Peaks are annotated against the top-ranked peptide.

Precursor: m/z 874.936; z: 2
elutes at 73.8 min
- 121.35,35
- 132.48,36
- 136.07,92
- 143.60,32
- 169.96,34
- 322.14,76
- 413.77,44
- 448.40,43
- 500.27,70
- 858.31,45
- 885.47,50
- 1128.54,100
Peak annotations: 136.07: imm(Y) | 322.14: b3 | 500.27: y4 | 885.47: y8 | 1128.54: y10
Peptide: TGYLSVNEEGAKPMPR
Reliability: probable
Chemical formula: C75H121N21O25S; Monoisotopic mass: 1747.8563 Da; Intensity explained: 59%; Bond coverage: 4 of 15; Precursor neutral mass: 1747.857 Da

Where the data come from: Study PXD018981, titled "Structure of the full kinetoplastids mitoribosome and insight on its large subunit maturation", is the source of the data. Species listed for the study: Leishmania tarentolae and Trypanosoma cruzi cruzi. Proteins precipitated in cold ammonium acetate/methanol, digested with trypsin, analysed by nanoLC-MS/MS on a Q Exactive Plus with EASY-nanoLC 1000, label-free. Proteins were proteolysed with trypsin.